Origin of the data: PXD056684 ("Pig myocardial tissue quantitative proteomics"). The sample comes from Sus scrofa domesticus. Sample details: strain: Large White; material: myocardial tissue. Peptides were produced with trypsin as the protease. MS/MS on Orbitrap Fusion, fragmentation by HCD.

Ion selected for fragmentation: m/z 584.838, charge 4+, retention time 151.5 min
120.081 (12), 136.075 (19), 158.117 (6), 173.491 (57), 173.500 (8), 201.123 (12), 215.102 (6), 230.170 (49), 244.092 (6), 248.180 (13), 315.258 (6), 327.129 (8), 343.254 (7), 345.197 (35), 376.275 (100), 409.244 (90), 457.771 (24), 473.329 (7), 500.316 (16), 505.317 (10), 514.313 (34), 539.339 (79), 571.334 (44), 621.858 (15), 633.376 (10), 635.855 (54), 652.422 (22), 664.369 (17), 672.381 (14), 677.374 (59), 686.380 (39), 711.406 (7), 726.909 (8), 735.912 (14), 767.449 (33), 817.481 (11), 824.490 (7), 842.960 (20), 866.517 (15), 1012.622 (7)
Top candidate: (+229.16)-N(+0.98)K(+229.16)DPLNETVVDLYK(+229.16)
Confidence: 99%
Calculated mass: 2335.3244 Da; Cleavages seen: 12 of 13; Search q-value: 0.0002; Order taken from the database: K2-D3
Peak identities:
  376.275 y1
  539.339 y2
  652.422 y3
  767.449 y4
  866.517 y5
  345.197 b1
  817.481 b3
  409.244 b3²⁺
  457.771 b4²⁺
  514.313 b5²⁺
  571.334 b6²⁺
  635.855 b7²⁺
  686.380 b8²⁺
  735.912 b9²⁺
  842.960 b11²⁺
  677.374 b8-H2O²⁺
  726.909 b9-H2O²⁺
  201.123 int TV
  215.102 int VD
  244.092 int NE
  136.075 Y immonium
  230.170 tag ion